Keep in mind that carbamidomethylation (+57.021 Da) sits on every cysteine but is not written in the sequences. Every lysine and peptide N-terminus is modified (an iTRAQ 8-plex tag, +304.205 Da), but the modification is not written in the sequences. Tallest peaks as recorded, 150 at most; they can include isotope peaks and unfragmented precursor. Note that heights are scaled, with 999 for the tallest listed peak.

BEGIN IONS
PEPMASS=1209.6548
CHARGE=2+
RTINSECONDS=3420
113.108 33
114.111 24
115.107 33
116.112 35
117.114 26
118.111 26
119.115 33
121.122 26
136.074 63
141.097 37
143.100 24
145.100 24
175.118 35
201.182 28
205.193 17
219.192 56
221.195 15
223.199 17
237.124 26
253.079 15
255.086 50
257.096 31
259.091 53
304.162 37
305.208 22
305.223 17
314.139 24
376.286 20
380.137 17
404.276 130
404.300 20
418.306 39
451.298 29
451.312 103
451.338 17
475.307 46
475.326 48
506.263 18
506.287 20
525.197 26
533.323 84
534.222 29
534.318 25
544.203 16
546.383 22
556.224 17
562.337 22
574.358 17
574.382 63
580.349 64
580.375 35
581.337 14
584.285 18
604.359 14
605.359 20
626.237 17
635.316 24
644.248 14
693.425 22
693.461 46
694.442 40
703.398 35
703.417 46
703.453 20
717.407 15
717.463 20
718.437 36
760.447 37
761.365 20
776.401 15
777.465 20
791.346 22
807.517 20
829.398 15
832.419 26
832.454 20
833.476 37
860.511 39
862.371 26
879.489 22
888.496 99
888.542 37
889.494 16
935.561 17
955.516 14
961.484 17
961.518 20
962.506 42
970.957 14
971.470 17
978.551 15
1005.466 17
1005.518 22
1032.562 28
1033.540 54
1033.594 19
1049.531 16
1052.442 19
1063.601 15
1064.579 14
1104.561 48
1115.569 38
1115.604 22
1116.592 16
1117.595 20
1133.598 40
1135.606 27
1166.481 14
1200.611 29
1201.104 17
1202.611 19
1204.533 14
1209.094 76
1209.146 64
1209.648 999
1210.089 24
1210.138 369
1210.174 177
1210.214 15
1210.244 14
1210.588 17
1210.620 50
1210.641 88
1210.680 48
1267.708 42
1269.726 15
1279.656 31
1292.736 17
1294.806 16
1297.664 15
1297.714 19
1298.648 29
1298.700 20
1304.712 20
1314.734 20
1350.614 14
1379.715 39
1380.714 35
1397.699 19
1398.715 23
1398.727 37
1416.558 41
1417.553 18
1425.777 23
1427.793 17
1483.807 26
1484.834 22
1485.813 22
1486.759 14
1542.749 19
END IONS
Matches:
1. VAVEGQPESIVQEIETMVR [99%]
Chemical formula: C97[13C]7H176N27[15N]O35S | Mass error: +7.1 ppm | Matched intensity: 34% | Source protein: Dynamin-related protein 1E (Ahy_A06g029976, A0A445CUQ5) | Residues: 154-172 | Neutral mass: 2417.295 Da
Peak annotations: 113.108 reporter ion, 114.111 reporter ion, 115.107 reporter ion, 116.112 reporter ion, 117.114 reporter ion, 118.111 reporter ion, 119.115 reporter ion, 121.122 reporter ion, 175.118 y_1, 376.286 a_1, 404.276 b_1, 475.326 b_2, 546.383 a_3, 574.382 b_3, 635.316 y_5, 703.417 b_4, 760.447 b_5, 860.511 a_6, 888.496 b_6, 889.494 b_6 iso1, 1005.518 y_8, 1104.561 y_9, 1200.611 y_10-NH3, 1209.648 p(2+), 1297.714 b_10-NH3, 1304.712 y_11, 1314.734 b_10

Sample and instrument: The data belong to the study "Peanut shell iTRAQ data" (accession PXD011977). The biological source of the sample is Arachis hypogaea. Sample details: run type: fraction series; material: shell; extract: high-pH reversed-phase peptide fraction; itraq channels: mixed treatment conditions. Enzyme: trypsin. Analysis was carried out on TripleTOF 5600.